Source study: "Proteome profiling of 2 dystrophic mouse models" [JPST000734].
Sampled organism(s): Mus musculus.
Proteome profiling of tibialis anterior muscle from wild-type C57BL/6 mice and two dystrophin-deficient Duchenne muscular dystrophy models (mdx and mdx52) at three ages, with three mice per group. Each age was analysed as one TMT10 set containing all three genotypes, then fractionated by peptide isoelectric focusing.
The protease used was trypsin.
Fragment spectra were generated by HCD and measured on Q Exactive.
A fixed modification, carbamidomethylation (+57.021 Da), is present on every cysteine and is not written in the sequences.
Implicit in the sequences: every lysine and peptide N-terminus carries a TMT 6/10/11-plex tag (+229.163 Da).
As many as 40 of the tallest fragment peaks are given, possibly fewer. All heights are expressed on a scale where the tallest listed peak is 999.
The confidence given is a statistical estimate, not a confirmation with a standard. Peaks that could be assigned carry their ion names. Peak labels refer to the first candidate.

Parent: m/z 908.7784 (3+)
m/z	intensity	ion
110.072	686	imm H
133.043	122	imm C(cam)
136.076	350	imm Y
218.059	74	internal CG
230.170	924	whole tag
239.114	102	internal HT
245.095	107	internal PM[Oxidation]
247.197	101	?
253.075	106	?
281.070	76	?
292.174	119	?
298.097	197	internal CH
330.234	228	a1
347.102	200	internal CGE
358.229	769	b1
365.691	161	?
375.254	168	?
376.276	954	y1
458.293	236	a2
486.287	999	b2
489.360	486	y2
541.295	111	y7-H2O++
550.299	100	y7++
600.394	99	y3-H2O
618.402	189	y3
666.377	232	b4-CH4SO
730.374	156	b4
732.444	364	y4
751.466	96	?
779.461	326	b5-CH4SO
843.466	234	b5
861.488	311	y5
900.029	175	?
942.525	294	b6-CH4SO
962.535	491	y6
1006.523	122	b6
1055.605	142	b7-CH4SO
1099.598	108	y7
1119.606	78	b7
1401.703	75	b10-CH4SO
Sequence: QQPM[Oxidation]IYICGECHTENEIK [0.99]
Molecular formula: C110[13C]8H188N28[15N]2O37S3
Monoisotopic mass: 2723.3123 Da
Precursor mass error: +0.4 ppm
Backbone bonds with an ion: 13 of 17
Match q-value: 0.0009
Source protein: DNA-directed RNA polymerases I, II, and III subunit RPABC4 (Polr2k, Q63871)
Neutral mass: 2723.313 Da
Order taken from the database: P3-M4, C8-C11